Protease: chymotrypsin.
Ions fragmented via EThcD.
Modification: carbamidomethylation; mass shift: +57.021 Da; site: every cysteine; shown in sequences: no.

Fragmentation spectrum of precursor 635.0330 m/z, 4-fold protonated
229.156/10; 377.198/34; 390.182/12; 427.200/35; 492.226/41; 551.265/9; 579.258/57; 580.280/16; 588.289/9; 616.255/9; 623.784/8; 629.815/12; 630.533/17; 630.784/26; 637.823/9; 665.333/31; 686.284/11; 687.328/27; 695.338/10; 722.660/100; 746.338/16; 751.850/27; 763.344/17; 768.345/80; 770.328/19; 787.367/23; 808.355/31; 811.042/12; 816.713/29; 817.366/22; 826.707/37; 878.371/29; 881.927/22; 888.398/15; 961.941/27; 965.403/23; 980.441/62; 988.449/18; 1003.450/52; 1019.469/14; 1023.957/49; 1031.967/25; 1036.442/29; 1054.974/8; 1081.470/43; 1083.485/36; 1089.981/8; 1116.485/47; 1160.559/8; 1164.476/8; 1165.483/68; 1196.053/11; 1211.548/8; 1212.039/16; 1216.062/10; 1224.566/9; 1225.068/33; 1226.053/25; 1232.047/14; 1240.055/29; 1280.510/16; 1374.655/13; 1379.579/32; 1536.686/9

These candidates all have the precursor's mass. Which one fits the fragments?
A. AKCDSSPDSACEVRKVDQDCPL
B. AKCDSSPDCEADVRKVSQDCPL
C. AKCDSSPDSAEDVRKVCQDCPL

C
A count of matched b, y, c and z ions gives 24 for A, 20 for B and 37 for C.

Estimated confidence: 99%
Fragment ions: y(2) (229.16); c(3) (377.20); c(4) (492.23); c(5) (579.26); z(9)++ (580.28); y(9)++ (588.29); z(5) (616.26); z(10)++ (629.82); precursor-H2O++++ (630.53); precursor-NH3++++ (630.78); y(10)++ (637.82); z(11)++ (687.33); y(11)++ (695.34); c(19)+++ (722.66); z(12)++ (751.85); c(7) (763.34); c(14)++ (768.35); b(20)+++ (770.33); z(13)++ (787.37); c(21)+++ (808.36); z(21)+++ (817.37); c(8) (878.37); c(16)++ (881.93); z(15)++ (888.40); c(17)++ (961.94); c(9) (965.40); z(17)++ (980.44); y(17)++ (988.45); z(8) (1003.45); y(8) (1019.47); z(18)++ (1023.96); y(18)++ (1031.97); c(10) (1036.44); z(19)++ (1081.47); c(19)++ (1083.49); z(9)+H (1160.56); c(11)-H (1164.48); c(11) (1165.48); c(21)++ (1212.04); c(12) (1280.51); z(11)+H (1374.66); c(13) (1379.58)